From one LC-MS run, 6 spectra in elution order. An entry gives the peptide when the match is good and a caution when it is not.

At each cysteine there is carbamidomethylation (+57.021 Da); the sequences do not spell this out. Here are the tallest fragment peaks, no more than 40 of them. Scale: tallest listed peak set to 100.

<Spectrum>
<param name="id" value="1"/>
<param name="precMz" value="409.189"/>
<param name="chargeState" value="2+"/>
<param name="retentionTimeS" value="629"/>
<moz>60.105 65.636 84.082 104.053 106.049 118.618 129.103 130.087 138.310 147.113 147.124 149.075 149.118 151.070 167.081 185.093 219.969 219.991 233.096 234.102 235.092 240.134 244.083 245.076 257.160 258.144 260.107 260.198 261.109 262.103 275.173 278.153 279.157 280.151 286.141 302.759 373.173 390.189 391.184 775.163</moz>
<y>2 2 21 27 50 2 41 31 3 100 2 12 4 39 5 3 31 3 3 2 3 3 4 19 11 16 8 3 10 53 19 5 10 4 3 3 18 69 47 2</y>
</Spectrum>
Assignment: no reliable match

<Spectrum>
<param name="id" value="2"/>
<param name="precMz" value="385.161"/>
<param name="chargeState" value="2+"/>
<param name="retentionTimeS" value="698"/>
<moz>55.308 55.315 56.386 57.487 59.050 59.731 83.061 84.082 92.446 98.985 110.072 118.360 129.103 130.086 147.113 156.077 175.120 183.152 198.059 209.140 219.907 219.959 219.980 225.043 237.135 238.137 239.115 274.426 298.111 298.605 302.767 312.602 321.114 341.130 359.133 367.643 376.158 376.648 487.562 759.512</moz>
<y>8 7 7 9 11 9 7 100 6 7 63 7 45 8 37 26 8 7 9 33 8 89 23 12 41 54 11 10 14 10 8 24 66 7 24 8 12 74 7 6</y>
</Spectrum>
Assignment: unidentified

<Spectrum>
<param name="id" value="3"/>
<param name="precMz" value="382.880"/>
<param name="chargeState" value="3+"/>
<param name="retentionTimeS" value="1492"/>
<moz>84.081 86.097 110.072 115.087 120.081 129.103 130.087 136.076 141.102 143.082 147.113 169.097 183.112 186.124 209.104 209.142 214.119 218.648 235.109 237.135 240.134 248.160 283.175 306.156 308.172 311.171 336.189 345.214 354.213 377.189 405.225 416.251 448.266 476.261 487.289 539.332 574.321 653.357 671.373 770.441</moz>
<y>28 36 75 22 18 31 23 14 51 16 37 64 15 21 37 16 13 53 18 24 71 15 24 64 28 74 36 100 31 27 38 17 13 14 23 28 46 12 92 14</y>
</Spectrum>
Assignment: SKTVSPMATPK
Confidence: 50%
Fragment ions: y1 147.113, y3 345.214, y9^3+ 311.171, b4 416.251, y1-H2O 129.103, y1-NH3 130.087, Imm-K-NH3 84.081

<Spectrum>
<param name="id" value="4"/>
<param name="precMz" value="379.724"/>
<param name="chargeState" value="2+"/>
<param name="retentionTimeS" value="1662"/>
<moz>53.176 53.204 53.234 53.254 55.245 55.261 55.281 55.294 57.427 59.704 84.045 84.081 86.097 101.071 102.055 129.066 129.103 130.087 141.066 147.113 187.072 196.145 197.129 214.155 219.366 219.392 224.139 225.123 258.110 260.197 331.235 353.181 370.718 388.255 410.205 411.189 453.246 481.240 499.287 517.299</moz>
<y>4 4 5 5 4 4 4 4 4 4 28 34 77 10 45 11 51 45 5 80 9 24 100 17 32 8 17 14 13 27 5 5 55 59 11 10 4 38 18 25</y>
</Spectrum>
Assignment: QLEGALK
Confidence: 95%
Molecular formula: C33H59N9O11
Monoisotopic mass: 757.4334 Da
Explained intensity: 77%
Bond coverage: 5 of 6
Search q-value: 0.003
Order not fixed by the main ion series: Q1-L2
Fragment ions: y1 147.113, y2 260.197, y3 331.235, y4 388.255, y5 517.299, y1-H2O 129.103, y1-NH3 130.087, y5-H2O 499.287, b2-H2O 224.139, b2-NH3 225.123, b3-H2O 353.181, b4-H2O 410.205, b4-NH3 411.189, b5-H2O 481.240, a1 101.071, a2 214.155, precursor-H2O^2+ 370.718, GA internal 129.066, EG internal 187.072, EGA internal 258.110, Imm-E-H2O 84.045, Imm-K-NH3 84.081, Imm-L/I 86.097, Imm-E 102.055

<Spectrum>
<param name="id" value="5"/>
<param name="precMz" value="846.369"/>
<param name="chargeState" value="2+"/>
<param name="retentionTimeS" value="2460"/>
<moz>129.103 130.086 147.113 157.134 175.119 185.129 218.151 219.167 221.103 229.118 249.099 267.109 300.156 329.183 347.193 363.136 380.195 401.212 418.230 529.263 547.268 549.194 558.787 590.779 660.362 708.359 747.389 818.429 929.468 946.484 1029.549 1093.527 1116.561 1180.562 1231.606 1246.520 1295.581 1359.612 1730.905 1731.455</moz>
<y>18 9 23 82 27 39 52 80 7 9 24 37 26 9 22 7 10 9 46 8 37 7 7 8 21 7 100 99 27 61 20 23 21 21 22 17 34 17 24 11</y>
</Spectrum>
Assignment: unassigned

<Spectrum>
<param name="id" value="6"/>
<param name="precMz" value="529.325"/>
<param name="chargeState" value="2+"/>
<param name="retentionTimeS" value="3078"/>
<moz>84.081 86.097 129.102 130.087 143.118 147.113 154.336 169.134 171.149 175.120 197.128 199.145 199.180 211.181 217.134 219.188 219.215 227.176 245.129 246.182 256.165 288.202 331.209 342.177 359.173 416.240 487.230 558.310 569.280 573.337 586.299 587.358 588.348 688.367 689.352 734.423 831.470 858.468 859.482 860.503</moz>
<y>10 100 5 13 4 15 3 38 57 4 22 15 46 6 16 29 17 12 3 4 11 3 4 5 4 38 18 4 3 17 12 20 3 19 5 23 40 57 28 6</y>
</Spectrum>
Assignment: ILPFNQVVK
Confidence: 85%
Molecular formula: C51H84N12O12
Monoisotopic mass: 1056.6332 Da
Explained intensity: 52%
Bond coverage: 5 of 8
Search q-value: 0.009
Order not fixed by the main ion series: N5-V7
Fragment ions: y1 147.113, y2 246.182, y5 587.358, y6 734.423, y7 831.470, y7^2+ 416.240, b2 227.176, y1-H2O 129.102, y1-NH3 130.087, a2 199.180, PF-CO internal 217.134, PF internal 245.129, NQV internal 342.177, PFN internal 359.173, PFNQ internal 487.230, PFNQV internal 586.299, Imm-K-NH3 84.081, Imm-L/I 86.097
Likely interfering peptide: VVGIDLEGVR [z=2] - y1 175.120, b2 199.145, b3 256.165, y3 331.209, y5 573.337, y6 688.367, y8 858.468

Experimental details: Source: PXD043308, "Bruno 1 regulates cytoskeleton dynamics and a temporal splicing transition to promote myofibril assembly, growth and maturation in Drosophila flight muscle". Biological source: Drosophila melanogaster. The sample: material: flight muscle. Cleavage enzyme: trypsin. Fragmentation by HCD; spectra measured on Q Exactive HF.